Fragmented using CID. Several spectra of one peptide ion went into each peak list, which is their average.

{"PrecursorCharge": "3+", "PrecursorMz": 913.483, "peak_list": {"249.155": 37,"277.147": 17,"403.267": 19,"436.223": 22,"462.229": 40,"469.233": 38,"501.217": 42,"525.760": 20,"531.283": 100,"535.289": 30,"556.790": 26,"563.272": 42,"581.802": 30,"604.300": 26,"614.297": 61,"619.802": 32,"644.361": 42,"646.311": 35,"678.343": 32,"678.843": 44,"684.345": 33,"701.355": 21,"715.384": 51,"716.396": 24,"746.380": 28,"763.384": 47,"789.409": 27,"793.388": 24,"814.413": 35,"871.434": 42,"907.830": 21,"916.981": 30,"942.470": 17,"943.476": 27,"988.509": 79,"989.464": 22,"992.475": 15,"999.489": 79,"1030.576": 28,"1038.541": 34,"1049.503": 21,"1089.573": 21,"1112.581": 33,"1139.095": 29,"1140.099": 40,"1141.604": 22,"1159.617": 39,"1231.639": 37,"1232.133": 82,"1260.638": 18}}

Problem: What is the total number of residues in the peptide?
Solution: 27 residues in total.

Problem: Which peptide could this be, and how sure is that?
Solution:
1. YIGQTTVGSAAIFGLFLGAGSLIHC[Carbamidomethyl]GK (secure)

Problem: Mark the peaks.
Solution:
y4	501.217
y5	614.297
y7	814.413
y8	871.434
y8 2+	436.223
y9	942.470
y10	999.489
y11	1112.581
y11 2+	556.790
y14 2+	715.384
y20 2+	988.509
y23 2+	1139.095
y25 2+	1231.639
b2	277.147
b4	462.229
b5	563.272
b7	763.384
b11	1049.503
y13-NH3 2+	678.343
b6-H2O	646.311
b7-NH3	746.380
a2	249.155
y13-NH3 2+ M+1	678.843
y25 2+ M+1	1232.133

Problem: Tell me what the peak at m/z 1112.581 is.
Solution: The peak at m/z 1112.581 comes from y11, that is, the last 11 residues (LGAGSLIHCGK), charge 1+.